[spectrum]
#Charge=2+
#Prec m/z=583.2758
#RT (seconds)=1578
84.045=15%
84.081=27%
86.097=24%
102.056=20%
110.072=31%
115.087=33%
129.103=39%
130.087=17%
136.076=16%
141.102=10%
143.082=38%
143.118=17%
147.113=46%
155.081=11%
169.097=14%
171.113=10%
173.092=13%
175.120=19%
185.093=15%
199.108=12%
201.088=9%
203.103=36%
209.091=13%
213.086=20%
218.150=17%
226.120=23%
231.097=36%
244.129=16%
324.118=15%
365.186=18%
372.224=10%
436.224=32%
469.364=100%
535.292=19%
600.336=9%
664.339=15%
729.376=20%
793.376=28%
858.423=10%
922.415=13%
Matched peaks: {"immonium E-H2O": 84.045, "immonium K-NH3": 84.081, "immonium E": 102.056, "a(2)": 115.087, "y(1)-H2O": 129.103, "y(1)-NH3": 130.087, "b(2)": 143.082, "y(1)": 147.113, "y(2)": 218.150, "b(3)-H2O": 226.120, "b(3)": 244.129, "y(3)": 365.186, "y(4)-CH4SO": 372.224, "y(4)": 436.224, "y(5)": 535.292, "y(6)-CH4SO": 600.336, "y(6)": 664.339, "y(7)-CH4SO": 729.376, "y(7)": 793.376, "y(8)-CH4SO": 858.423, "y(8)": 922.415}
Proposed sequence: AATEEEVAM(+15.99)AK, probability 99%
Modified residues: oxidation on M9; Precursor error: +3.3 ppm; Protein: Cytochrome b-c1 complex subunit 1, mitochondrial (ucr-1, P98080); Location: 373-383; Species: Caenorhabditis elegans; Measured neutral mass: 1164.537 Da; Peptide ends: one end was not made by the enzyme

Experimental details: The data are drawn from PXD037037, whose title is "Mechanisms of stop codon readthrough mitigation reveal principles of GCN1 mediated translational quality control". Species listed for the study: Caenorhabditis elegans and Homo sapiens. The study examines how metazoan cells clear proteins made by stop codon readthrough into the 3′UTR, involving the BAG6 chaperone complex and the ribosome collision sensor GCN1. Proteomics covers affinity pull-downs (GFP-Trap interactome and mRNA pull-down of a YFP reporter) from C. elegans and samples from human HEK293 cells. Proteolysis: trypsin. Recorded with HCD fragmentation (instrument: Q Exactive HF).